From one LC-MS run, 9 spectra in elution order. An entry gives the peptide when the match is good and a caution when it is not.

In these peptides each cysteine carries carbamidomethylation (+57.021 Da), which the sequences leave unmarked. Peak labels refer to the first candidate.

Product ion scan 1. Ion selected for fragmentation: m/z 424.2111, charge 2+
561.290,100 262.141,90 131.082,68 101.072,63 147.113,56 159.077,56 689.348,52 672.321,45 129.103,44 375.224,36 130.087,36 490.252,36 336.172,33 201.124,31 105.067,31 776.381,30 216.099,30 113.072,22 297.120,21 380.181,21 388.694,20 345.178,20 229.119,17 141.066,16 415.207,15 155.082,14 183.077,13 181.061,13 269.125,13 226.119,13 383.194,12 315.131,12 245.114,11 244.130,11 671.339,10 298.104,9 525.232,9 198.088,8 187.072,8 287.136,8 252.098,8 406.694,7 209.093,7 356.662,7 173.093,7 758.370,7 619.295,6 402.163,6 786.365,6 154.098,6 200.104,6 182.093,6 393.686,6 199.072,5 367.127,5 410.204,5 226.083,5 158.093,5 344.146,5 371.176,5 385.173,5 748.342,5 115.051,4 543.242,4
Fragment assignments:
ion	m/z
y1+	147.113
y2+	262.141
y3+	375.224
y4+	490.252
y5+	561.290
y6+	689.348
y6++	345.178
y7+	776.381
y7++	388.694
b2+	159.077
b3+	287.136
y1-H2O+	129.103
y1-NH3+	130.087
y2-H2O+	244.130
y2-NH3+	245.114
y6-H2O+	671.339
y6-NH3+	672.321
y6-H2O++	336.172
y7-H2O+	758.370
y7-NH3++	380.181
b2-H2O+	141.066
b3-H2O+	269.125
a2+	131.082
prec-H2O++	415.207
int(AD)	187.072
int(SQ-H2O)	198.088
int(QA)	200.104
int(DI-CO)	201.124
int(SQ)	216.099
int(DI)	229.119
int(QAD)	315.131
int(DID)	344.146
int(SQAD)	402.163
immonium Q	101.072
Call: ASQADIDK
Estimated probability: 99%
Monoisotopic mass: 846.4083 Da; Intensity explained: 79%; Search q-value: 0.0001; Order taken from the database: none

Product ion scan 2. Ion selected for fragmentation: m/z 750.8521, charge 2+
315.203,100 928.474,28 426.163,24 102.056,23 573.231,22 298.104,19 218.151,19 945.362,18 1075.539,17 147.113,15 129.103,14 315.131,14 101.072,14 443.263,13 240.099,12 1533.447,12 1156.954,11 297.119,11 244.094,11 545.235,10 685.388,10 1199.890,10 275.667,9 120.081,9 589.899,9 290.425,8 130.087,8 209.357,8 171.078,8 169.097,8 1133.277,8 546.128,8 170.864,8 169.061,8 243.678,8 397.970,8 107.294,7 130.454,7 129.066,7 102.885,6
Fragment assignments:
ion	m/z
y1+	147.113
y2+	218.151
y3+	315.203
y4+	443.263
y6+	685.388
y8+	928.474
y9+	1075.539
b2+	169.061
b3+	298.104
b4+	426.163
b5+	573.231
b8+	945.362
y1-H2O+	129.103
y1-NH3+	130.087
a5+	545.235
int(PA)	169.097
int(EN)	244.094
int(GEQ-H2O)	297.119
int(GEQ)	315.131
immonium Q	101.072
immonium E	102.056
immonium F	120.081
Call: (pyro)-QGEQFENEIQPAK
Estimated probability: 99%
Monoisotopic mass: 1499.6892 Da; Intensity explained: 73%; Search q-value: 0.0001; Order taken from the database: Q1-G2, E6-N7

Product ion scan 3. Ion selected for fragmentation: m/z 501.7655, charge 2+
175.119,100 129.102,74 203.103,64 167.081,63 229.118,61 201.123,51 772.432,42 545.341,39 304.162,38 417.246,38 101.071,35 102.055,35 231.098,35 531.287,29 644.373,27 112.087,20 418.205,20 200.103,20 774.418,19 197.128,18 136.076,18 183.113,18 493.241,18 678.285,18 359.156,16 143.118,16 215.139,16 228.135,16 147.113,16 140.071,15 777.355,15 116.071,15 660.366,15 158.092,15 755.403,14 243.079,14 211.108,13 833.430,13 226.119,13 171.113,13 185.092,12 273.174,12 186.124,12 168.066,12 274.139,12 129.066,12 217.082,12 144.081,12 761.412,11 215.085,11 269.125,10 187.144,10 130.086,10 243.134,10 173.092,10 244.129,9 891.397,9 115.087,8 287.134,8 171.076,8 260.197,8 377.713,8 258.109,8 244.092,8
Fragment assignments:
ion	m/z
y1+	175.119
y2+	304.162
y3+	418.205
y4+	531.287
y5+	644.373
y6+	772.432
b2+	231.098
b3+	359.156
y1-NH3+	158.092
y2-NH3+	287.134
y6-NH3+	755.403
y6-H2O++	377.713
a2+	203.103
immonium Q	101.071
immonium E	102.055
immonium R-NH3	112.087
Call: TEQLLNER
Estimated probability: 99%
Monoisotopic mass: 1001.5142 Da; Intensity explained: 37%; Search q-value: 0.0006; Order taken from the database: T1-E2

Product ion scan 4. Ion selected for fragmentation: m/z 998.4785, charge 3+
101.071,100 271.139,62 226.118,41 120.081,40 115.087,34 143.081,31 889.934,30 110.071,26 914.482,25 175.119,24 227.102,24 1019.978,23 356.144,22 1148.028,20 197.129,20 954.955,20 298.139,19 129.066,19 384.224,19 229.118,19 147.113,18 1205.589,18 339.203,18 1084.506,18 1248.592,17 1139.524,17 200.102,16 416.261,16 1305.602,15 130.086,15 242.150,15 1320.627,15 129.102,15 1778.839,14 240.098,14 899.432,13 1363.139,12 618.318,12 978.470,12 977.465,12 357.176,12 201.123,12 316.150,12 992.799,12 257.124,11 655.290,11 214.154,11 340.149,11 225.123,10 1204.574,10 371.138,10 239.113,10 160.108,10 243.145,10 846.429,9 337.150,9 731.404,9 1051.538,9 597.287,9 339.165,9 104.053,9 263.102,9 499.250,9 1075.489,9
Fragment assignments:
ion	m/z
y1+	147.113
y8+	914.482
y9+	1051.538
y15++	889.934
y17++	1019.978
y19++	1148.028
y20++	1204.574
y22++	1305.602
b2+	143.081
b3+	271.139
b4+	384.224
b5+	499.250
y1-H2O+	129.102
y1-NH3+	130.086
y18-NH3++	1075.489
y19-NH3++	1139.524
a2+	115.087
a3+	243.145
prec-NH3+++	992.799
int(IDS-H2O)	298.139
int(IDS)	316.150
int(PQL)	339.203
int(PEE)	356.144
int(QID)	357.176
int(PQLEE)	597.287
int(PEEVEA)	655.290
immonium Q	101.071
immonium M	104.053
immonium H	110.071
Call: AAQIDSLQQMEPQLEEMHPEEVEAIK
Estimated probability: 90%
Monoisotopic mass: 2992.4158 Da; Intensity explained: 53%; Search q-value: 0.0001; Order taken from the database: M10-E11, P12-M17, P19-I25

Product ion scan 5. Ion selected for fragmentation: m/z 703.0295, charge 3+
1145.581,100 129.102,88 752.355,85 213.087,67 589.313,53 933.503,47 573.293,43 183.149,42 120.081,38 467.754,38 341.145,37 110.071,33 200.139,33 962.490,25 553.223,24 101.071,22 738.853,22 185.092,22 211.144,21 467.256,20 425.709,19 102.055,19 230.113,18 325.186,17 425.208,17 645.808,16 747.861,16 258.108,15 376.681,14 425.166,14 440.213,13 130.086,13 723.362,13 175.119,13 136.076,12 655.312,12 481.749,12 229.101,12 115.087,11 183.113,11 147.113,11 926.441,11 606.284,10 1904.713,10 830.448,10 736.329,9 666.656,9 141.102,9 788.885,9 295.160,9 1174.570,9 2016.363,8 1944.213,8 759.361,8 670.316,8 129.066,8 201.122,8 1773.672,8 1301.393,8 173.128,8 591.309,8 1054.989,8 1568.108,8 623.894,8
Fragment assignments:
ion	m/z
y1+	147.113
y6+	723.362
y8+	933.503
y8++	467.256
y10+	1145.581
y10++	573.293
b2+	200.139
b7+	752.355
b7++	376.681
b8++	425.208
b9+	962.490
b9++	481.749
b11+	1174.570
y1-H2O+	129.102
y1-NH3+	130.086
y5-H2O+	591.309
b2-NH3+	183.113
b6-H2O+	606.284
int(PLN)	325.186
int(PDQ)	341.145
int(PDPD)	425.166
int(DPLN)	440.213
int(PDPDQ)	553.223
immonium Q	101.071
immonium F	120.081
Call: AKPDPDQPLPDPLNDFTVK
Estimated probability: 90%
Monoisotopic mass: 2106.0633 Da; Intensity explained: 53%; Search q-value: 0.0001; Order taken from the database: A1-K2, P3-Q7, P10-D11, P12-L13, N14-V18

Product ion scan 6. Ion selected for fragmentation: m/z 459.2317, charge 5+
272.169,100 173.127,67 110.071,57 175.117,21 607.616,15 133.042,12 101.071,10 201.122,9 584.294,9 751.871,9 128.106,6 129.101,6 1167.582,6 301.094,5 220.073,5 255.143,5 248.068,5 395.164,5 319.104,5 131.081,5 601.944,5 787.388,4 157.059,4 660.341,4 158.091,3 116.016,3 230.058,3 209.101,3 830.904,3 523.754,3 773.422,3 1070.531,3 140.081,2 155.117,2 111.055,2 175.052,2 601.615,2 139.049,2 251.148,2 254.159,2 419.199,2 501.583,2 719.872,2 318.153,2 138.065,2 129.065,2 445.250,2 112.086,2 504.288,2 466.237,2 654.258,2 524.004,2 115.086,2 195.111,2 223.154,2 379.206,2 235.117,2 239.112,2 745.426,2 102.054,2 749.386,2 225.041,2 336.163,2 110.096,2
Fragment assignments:
ion	m/z
y1+	175.117
y2+	272.169
y13++	719.872
b2+	201.122
y1-NH3+	158.091
y2-H2O+	254.159
y2-NH3+	255.143
a2+	173.127
int(PP)	195.111
int(CS-CO)	220.073
int(HL-CO)	223.154
int(CS-H2O)	230.058
int(HP)	235.117
int(TH)	239.112
int(CS)	248.068
int(HL)	251.148
int(CSA-H2O)	301.094
int(CSA)	319.104
int(HLQ)	379.206
immonium Q	101.071
immonium H	110.071
immonium R-NH3	112.086
immonium C(cam)	133.042
Call: TVCSAPTHPPSHLQLHAADPR
Estimated probability: 60%

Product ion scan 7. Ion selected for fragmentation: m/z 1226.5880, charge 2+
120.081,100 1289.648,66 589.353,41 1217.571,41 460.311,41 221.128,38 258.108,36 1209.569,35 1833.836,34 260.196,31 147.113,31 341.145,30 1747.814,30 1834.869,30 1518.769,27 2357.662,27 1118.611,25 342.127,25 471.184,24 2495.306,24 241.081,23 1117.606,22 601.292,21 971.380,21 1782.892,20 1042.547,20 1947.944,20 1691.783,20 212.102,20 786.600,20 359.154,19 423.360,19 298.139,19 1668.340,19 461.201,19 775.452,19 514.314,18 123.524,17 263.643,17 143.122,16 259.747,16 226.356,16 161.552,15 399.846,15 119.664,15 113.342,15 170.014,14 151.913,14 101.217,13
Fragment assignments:
ion	m/z
y1+	147.113
y2+	260.196
y4+	460.311
y5+	589.353
y7+	775.452
y10+	1117.606
y12+	1289.648
b2+	258.108
b3+	359.154
b2-NH3+	241.081
b3-H2O+	341.145
b3-NH3+	342.127
b5-H2O+	601.292
prec-H2O++	1217.571
immonium F	120.081
y10+ isotope	1118.611
Call: QETFLSNDDLGDNLDSVESLIK
Estimated probability: 90%
Monoisotopic mass: 2451.1653 Da; Intensity explained: 45%; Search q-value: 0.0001; Order taken from the database: Q1-E2, F4-L10, G11-D12, N13-D15, S16-V17, S19-L20

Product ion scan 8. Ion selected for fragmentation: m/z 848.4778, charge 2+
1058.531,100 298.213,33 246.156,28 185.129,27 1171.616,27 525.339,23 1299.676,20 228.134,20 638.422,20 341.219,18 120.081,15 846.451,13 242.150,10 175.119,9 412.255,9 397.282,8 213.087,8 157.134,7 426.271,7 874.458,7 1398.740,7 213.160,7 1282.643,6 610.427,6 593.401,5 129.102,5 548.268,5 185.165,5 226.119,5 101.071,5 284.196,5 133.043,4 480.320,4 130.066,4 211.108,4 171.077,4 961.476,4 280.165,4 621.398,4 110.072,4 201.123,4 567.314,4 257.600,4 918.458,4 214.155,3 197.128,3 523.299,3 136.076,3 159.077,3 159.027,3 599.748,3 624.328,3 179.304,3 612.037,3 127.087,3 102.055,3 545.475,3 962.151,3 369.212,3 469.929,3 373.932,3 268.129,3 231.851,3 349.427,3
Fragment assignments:
ion	m/z
y1+	175.119
y2+	246.156
y7+	846.451
y8+	961.476
y9+	1058.531
y10+	1171.616
y11+	1299.676
y12+	1398.740
b2+	185.129
b3+	298.213
b4+	397.282
b5+	525.339
b6+	638.422
y11-NH3+	1282.643
b6-NH3+	621.398
a2+	157.134
a6+	610.427
int(IV-CO)	185.165
int(PD)	213.087
int(IV)	213.160
int(QL-CO)	214.155
int(VQ)	228.134
int(QL)	242.150
int(AIV)	284.196
int(IVQ)	341.219
int(AIVQ)	412.255
immonium Q	101.071
Call: LAIVQLPDLQMIDAR
Estimated probability: 99%
Monoisotopic mass: 1694.9389 Da; Intensity explained: 74%; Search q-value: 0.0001; Order taken from the database: L1-A2, L9-D13

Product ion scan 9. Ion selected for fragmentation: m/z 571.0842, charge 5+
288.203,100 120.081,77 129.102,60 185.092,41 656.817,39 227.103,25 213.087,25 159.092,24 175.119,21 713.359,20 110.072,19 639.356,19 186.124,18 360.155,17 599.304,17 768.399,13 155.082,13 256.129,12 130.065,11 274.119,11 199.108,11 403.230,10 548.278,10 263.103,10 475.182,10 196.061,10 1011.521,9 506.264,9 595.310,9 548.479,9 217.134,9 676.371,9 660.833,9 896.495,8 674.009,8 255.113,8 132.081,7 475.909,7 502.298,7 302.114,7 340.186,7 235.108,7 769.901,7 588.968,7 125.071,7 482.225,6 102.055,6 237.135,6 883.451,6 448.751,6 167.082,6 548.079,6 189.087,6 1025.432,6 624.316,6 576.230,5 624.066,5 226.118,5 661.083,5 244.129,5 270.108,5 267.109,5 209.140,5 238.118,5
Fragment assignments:
ion	m/z
y1+	175.119
y2+	288.203
y3+	403.230
y4+	502.298
y5+	639.356
y6+	768.399
y7+	896.495
y7++	448.751
y8+	1011.521
y8++	506.264
y9++	599.304
y10++	656.817
y11++	713.359
y11+++	475.909
y12++	769.901
y14+++	588.968
y17+++	674.009
y24^5	548.079
b2+	213.087
b3+	360.155
b4+	475.182
b5+	576.230
a2+	185.092
int(PG)	155.082
int(GK)	186.124
int(TP)	199.108
int(HV-CO)	209.140
int(PE)	227.103
int(FD-CO)	235.108
int(HV)	237.135
int(PGT-H2O)	238.118
int(DK)	244.129
int(PGT)	256.129
int(FD)	263.103
int(EH)	267.109
int(DW-CO)	274.119
int(DW)	302.114
int(PEI)	340.186
int(PGTPE)	482.225
int(PGTPEI)	595.310
immonium E	102.055
immonium H	110.072
immonium F	120.081
immonium W	159.092
y24^5 isotope	548.278
y24^5 2nd isotope	548.479
Call: DPFDTAGKPGTPEIIDWDKEHVDLR
Estimated probability: 99%
Monoisotopic mass: 2850.3824 Da; Intensity explained: 80%; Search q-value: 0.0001; Order taken from the database: A6-K8, P9-T11, P12-E13

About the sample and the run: The sample was sourced from Brugia malayi. Experimental condition: material: whole worms; time: adult male; treatment: PNGase F deglycosylation in 18O water; extract: total tryptic peptides (no enrichment). The proteins were cleaved with trypsin. The data come from Q Exactive.